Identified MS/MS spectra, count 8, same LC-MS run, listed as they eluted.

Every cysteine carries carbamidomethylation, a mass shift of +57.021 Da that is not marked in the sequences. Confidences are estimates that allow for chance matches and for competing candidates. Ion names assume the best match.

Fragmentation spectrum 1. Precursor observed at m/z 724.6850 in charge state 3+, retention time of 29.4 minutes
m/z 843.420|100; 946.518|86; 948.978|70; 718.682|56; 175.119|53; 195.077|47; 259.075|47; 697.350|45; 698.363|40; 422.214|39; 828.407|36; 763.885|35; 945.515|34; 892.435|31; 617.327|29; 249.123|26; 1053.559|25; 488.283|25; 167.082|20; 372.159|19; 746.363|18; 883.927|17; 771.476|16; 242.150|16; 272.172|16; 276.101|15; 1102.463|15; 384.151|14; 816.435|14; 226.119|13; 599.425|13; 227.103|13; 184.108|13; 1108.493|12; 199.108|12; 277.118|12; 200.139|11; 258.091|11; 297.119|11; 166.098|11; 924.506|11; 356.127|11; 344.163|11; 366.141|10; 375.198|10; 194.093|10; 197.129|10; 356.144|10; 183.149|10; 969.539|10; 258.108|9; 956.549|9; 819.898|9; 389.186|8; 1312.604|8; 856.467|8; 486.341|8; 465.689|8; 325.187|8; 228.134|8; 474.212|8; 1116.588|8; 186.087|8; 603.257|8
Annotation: y1 at 175.119, internal EP-CO at 199.108, internal EP at 227.103, internal LQ at 242.150, b2-H2O at 258.091, internal QE at 258.108, b2-NH3 at 259.075, b2 at 276.101, b3-CH4SO at 325.187, internal PEE at 356.144, b3-NH3 at 372.159, y3 at 375.198, b3 at 389.186, y7++ at 422.214, internal EMGR at 474.212, y4 at 488.283, y5 at 617.327, y12++ at 698.363, parent-H2O+++ at 718.682, y6 at 746.363, y13++ at 763.885, y14-NH3++ at 819.898, y14++ at 828.407, y7 at 843.420, y15-NH3++ at 883.927, y15++ at 892.435, y16++ at 948.978, y9 at 1053.559, b9-NH3 at 1102.463, b11-NH3 at 1312.604
Best match: QM(ox)LQEMGREPLPEELAER
Match confidence: secure, 99%
Other contenders: none in contention
Calculated mass: 2171.0351 Da | Bond coverage: 12 of 17 | Protein match: RNA polymerase sigma factor RpoD (rpoD, B6EM18) | Protein's organism: Aliivibrio salmonicida | Neutral mass: 2171.033 Da | Residues whose order the peaks leave open: Q1-M2, G7-E9, P10-L11, A16-E17

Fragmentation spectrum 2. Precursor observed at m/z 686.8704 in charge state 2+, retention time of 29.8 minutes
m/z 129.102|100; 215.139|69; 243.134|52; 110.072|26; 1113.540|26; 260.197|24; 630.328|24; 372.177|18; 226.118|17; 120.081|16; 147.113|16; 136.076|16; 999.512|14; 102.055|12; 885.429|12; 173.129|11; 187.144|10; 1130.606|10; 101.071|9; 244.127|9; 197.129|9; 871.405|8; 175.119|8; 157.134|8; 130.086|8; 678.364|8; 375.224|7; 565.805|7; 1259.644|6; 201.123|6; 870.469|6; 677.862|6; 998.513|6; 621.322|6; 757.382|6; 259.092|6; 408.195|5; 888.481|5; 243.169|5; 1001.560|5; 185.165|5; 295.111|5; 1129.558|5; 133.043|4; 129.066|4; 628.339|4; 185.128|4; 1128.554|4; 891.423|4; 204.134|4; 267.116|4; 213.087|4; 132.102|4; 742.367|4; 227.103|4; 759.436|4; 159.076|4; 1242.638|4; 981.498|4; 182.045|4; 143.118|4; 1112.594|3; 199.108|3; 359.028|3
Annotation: Imm-E at 102.055, y1 at 132.102, a2 at 215.139, b2 at 243.134, y2-NH3 at 243.169, internal DK at 244.127, internal EE at 259.092, y2 at 260.197, b3 at 372.177, y3 at 375.224, y9++ at 565.805, b10++ at 621.322, y10++ at 630.328, parent-H2O++ at 677.862, parent-H2O++ 13C at 678.364, y6 at 759.436, y7-H2O at 870.469, b7 at 885.429, y7 at 888.481, b8 at 998.513, y8 at 1001.560, y9-H2O at 1112.594, b9 at 1113.540, y9 at 1130.606, y10 at 1259.644
Best match: IEEIERDLDKL
Match confidence: secure, 99%
Other contenders: none in contention
Calculated mass: 1371.7246 Da | Bond coverage: 9 of 10 | Protein match: Uncharacterized protein (VSAL_I2431, B6EK61) | Protein's organism: Aliivibrio salmonicida | Neutral mass: 1371.726 Da | Residues whose order the peaks leave open: R6-D7

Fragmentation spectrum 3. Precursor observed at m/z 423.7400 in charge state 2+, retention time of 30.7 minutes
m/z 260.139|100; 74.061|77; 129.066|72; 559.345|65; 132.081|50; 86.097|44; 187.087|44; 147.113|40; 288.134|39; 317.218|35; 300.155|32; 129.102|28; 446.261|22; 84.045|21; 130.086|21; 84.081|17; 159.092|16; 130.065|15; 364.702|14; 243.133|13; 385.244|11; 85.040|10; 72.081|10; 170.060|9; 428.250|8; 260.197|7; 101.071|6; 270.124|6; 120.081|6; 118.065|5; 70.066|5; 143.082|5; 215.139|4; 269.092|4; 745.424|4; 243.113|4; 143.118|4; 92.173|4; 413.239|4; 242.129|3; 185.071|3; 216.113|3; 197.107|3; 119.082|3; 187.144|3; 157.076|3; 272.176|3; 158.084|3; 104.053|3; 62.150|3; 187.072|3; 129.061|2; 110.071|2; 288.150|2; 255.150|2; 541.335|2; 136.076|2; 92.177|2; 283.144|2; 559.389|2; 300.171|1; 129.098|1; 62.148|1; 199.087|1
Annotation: a1 at 74.061, Imm-E-H2O at 84.045, Imm-K-NH3 at 84.081, Imm-L/I at 86.097, y1-H2O at 129.102, y1-NH3 at 130.086, y1 at 147.113, Imm-W at 159.092, internal EG at 187.072, internal LE-CO at 215.139, internal LE at 243.133, a2 at 260.139, y2 at 260.197, b2-H2O at 270.124, internal WL-CO at 272.176, b2 at 288.134, internal LEG at 300.155, internal WL at 300.171, y3 at 317.218, y6-NH3++ at 364.702, internal LEGL at 413.239, y4-H2O at 428.250, y4 at 446.261, y5-H2O at 541.335, y5 at 559.345, y6 at 745.424
Best match: TWLEGLK
Match confidence: secure, 99%
Other contenders: none in contention
Calculated mass: 845.4647 Da | Bond coverage: 6 of 6 | Protein match: Iron(III) ABC transporter, periplasmic iron-compound-binding protein (fbpA, B6EL20) | Protein's organism: Aliivibrio salmonicida | Neutral mass: 845.465 Da | Residues whose order the peaks leave open: none

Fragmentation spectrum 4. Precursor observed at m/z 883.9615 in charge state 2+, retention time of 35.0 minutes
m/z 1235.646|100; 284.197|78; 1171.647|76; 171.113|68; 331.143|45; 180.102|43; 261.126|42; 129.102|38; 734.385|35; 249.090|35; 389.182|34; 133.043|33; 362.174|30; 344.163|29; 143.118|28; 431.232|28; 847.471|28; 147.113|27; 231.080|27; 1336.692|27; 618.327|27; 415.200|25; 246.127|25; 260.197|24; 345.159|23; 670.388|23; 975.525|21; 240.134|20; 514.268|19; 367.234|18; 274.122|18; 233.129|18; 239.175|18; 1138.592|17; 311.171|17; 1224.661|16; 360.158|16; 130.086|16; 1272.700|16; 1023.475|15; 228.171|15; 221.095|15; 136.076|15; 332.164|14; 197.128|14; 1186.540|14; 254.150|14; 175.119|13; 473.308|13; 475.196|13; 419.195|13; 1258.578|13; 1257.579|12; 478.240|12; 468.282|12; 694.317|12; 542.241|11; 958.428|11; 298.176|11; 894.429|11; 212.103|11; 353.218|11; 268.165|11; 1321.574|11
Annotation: y1-H2O at 129.102, y1-NH3 at 130.086, Imm-Y at 136.076, a2 at 143.118, y1 at 147.113, b2 at 171.113, y2 at 260.197, b3 at 284.197, internal ALM(ox) at 332.164, internal LM(ox)T-H2O at 344.163, internal LM(ox)T at 362.174, b4-CH4SO at 367.234, internal PYQ at 389.182, b4 at 431.232, b5-CH4SO at 468.282, y4 at 473.308, internal NM(ox)NV at 475.196, b5-H2O at 514.268, y10++ at 618.327, y6-CH4SO at 670.388, y6 at 734.385, y7 at 847.471, y8 at 975.525, y9 at 1138.592, y10-CH4SO at 1171.647, y10 at 1235.646, y11-CH4SO at 1272.700, y11 at 1336.692
Best match: VALM(ox)TPYQINM(ox)NVIK
Match confidence: secure, 99%
Other contenders: none in contention
Calculated mass: 1765.9107 Da | Bond coverage: 11 of 14 | Protein match: Ornithine carbamoyltransferase (argI, B6EMS6) | Protein's organism: Aliivibrio salmonicida | Neutral mass: 1765.908 Da | Residues whose order the peaks leave open: V1-A2, N10-M11, N12-V13

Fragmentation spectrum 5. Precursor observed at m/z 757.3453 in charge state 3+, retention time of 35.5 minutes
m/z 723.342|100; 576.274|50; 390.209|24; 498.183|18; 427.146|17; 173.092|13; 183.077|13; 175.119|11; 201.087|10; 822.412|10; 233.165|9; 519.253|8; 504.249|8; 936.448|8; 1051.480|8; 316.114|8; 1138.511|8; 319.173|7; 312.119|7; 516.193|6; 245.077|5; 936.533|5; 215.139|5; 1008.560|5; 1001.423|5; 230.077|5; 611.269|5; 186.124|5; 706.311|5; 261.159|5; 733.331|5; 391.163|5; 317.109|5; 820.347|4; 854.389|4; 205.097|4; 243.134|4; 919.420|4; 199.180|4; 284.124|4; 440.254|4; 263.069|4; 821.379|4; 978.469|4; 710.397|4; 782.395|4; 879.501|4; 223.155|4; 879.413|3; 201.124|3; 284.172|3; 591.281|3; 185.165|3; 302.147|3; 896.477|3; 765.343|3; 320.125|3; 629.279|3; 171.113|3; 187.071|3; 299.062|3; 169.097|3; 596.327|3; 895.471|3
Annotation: a2 at 173.092, y1 at 175.119, b2-H2O at 183.077, internal DA at 187.071, b2 at 201.087, internal LS at 201.124, internal FG at 205.097, internal DN at 230.077, internal ED at 245.077, internal DM(ox) at 263.069, y3-NH3 at 302.147, b3-H2O at 312.119, internal AED at 316.114, internal SDN at 317.109, y3 at 319.173, y4 at 390.209, internal KDM(ox) at 391.163, b4-H2O at 427.146, b5-H2O at 498.183, internal IKDM(ox) at 504.249, b5 at 516.193, y5 at 519.253, y6 at 576.274, b6-H2O at 611.269, b6 at 629.279, y7-NH3 at 706.311, y7 at 723.342, b14-H2O++ at 765.343, y15++ at 821.379, y8 at 822.412, b8-H2O at 854.389, y9-NH3 at 919.420, y9 at 936.448, b9-H2O at 1001.423, y10 at 1051.480, y11 at 1138.511
Best match: EAEDAIKDM(ox)LSDNVFGEAGSR
Match confidence: secure, 99%
Other contenders: none in contention
Calculated mass: 2269.0169 Da | Bond coverage: 13 of 20 | Protein match: Phosphoribosylamine--glycine ligase (purD, B6ENA9) | Protein's organism: Aliivibrio salmonicida | Neutral mass: 2269.014 Da | Residues whose order the peaks leave open: E1-A2, E3-A5, K7-L10, G19-S20

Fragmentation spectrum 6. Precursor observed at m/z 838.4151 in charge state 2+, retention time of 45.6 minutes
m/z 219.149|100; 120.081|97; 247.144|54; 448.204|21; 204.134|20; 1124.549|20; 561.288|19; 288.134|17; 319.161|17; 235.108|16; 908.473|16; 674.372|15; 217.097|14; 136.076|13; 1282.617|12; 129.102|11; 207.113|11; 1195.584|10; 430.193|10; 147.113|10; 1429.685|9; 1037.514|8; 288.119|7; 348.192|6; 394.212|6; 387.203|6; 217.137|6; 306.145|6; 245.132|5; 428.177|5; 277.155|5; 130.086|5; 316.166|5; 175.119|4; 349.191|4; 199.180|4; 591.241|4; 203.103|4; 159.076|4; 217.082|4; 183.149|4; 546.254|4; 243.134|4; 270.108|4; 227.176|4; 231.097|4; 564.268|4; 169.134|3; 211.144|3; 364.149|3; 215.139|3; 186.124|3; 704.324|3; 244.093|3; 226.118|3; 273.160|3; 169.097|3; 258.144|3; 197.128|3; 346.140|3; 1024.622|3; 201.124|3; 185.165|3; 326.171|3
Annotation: Imm-F at 120.081, y1-H2O at 129.102, y1-NH3 at 130.086, Imm-Y at 136.076, y1 at 147.113, internal SA at 159.076, y2-H2O at 186.124, internal LI-CO at 199.180, y2 at 204.134, internal FS-CO at 207.113, internal IE-CO at 215.139, internal SE at 217.082, internal FS-H2O at 217.097, a2 at 219.149, internal LI at 227.176, internal FS at 235.108, internal IE at 243.134, b2 at 247.144, internal ASE-H2O at 270.108, internal YL at 277.155, internal ASE at 288.119, internal FSA-H2O at 288.134, internal FSA at 306.145, y3 at 319.161, internal EAY-H2O at 346.140, internal AYL at 348.192, internal EAY at 364.149, b3 at 394.212, y4-H2O at 430.193, y4 at 448.204, y5 at 561.288, y6 at 674.372, y8 at 908.473, y9 at 1037.514, y10 at 1124.549, y11 at 1195.584, y12 at 1282.617, y13 at 1429.685
Best match: FVFSASEAYLIEDGK
Match confidence: secure, 99%
Other contenders: none in contention
Calculated mass: 1674.8141 Da | Bond coverage: 12 of 14 | Protein match: Protein TldD (tldD, B6EM94) | Protein's organism: Aliivibrio salmonicida | Neutral mass: 1674.816 Da | Residues whose order the peaks leave open: F1-V2, A8-Y9

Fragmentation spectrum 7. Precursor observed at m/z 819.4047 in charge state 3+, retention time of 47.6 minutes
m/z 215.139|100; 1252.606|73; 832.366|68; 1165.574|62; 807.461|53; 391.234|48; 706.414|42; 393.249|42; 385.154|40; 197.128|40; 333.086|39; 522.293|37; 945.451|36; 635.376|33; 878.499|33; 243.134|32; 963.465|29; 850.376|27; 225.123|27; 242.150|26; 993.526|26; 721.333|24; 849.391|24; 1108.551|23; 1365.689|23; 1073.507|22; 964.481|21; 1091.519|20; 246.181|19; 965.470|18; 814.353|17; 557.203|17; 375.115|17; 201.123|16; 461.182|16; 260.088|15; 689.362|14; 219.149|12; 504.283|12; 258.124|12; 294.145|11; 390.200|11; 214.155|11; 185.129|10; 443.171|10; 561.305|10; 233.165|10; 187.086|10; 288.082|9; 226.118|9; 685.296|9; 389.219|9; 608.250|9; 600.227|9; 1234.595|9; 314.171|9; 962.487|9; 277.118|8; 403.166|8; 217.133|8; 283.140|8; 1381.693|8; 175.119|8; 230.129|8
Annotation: internal AL at 185.129, y3++ at 197.128, internal LS at 201.123, internal IQ-CO at 214.155, a2 at 215.139, b2-H2O at 225.123, internal IQ at 242.150, b2 at 243.134, y2 at 246.181, internal SGD at 260.088, internal EF at 277.118, internal GDD at 288.082, internal ALE at 314.171, internal CGD at 333.086, internal SGDD at 375.115, b3-H2O at 385.154, internal FIQ at 389.219, internal LEF at 390.200, y3 at 393.249, b3 at 403.166, internal CGDK at 461.182, y4-H2O at 504.283, y4 at 522.293, b5-H2O at 557.203, y5 at 635.376, b6-H2O at 685.296, y6 at 706.414, y7 at 807.461, b7-H2O at 832.366, b7 at 850.376, y8 at 878.499, b8-H2O at 945.451, b8 at 963.465, y9 at 993.526, b9-H2O at 1073.507, b9 at 1091.519, y10 at 1108.551, y11 at 1165.574, y12-H2O at 1234.595, y12 at 1252.606, y13 at 1365.689
Best match: ELCGDKFIQLSGDDATALEFVK
Match confidence: secure, 99%
Other contenders: none in contention
Calculated mass: 2455.1941 Da | Bond coverage: 16 of 21 | Protein match: 4-hydroxy-tetrahydrodipicolinate synthase (dapA, B6EJT2) | Protein's organism: Aliivibrio salmonicida | Neutral mass: 2455.192 Da | Residues whose order the peaks leave open: E1-L2, G4-F7, V21-K22

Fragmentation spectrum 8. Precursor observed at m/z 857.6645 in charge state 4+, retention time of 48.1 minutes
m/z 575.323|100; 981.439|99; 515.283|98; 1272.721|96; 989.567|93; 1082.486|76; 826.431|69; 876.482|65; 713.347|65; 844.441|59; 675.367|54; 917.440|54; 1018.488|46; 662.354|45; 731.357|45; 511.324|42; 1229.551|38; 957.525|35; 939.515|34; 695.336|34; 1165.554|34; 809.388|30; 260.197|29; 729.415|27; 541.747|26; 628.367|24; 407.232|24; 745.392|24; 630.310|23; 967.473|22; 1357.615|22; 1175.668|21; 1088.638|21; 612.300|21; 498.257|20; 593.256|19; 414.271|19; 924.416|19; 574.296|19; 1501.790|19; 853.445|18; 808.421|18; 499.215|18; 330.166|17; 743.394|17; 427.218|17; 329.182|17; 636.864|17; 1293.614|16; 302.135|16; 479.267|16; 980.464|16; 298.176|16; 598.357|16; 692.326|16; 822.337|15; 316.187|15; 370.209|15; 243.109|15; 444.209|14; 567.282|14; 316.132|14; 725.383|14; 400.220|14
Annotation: internal QN at 243.109, y2 at 260.197, b3-H2O at 298.176, internal TEA at 302.135, internal PAM(ox) at 316.132, b3 at 316.187, internal GSAI at 329.182, internal LGAQ at 370.209, y3 at 407.232, y4-CH4SO at 414.271, b4-H2O at 427.218, b5-H2O at 498.257, y5-CH4SO at 511.324, y10++ at 541.747, y5 at 575.323, y6-CH4SO at 598.357, y6 at 662.354, b8-H2O at 713.347, b8 at 731.357, y7-CH4SO at 745.392, y7 at 809.388, b9-H2O at 826.431, b9 at 844.441, y9-CH4SO at 917.440, y8 at 924.416, b10-H2O at 939.515, b10 at 957.525, y9 at 981.439, y10-CH4SO at 1018.488, y10 at 1082.486, y11-CH4SO at 1165.554, y11 at 1229.551, y13-CH4SO at 1293.614, y13 at 1357.615
Best match: TLTEAGSAIILGAQNSDLNNSGAFTGDM(ox)SPAM(ox)LK
Match confidence: probable, 90%
Other contenders: none in contention
Calculated mass: 3426.6283 Da | Bond coverage: 14 of 33 | Protein match: Triosephosphate isomerase (tpiA, B6EPI8) | Protein's organism: Aliivibrio salmonicida | Neutral mass: 3426.629 Da | Residues whose order the peaks leave open: T1-T3, E4-A8, L11-S21, G22-A23, P30-A31, L33-K34

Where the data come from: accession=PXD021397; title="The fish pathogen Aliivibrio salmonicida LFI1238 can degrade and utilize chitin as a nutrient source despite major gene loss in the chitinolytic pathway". The analysed material came from Aliivibrio salmonicida LFI1238. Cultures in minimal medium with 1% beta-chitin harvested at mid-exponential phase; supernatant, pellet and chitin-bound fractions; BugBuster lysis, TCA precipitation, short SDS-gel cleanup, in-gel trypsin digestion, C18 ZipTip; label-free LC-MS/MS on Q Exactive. Recorded for this sample: strain: LFI1238; medium: minimal medium with 1% beta-chitin as sole carbon source; time: mid-exponential phase. Protein digestion was performed with trypsin. Acquired on Q Exactive with HCD.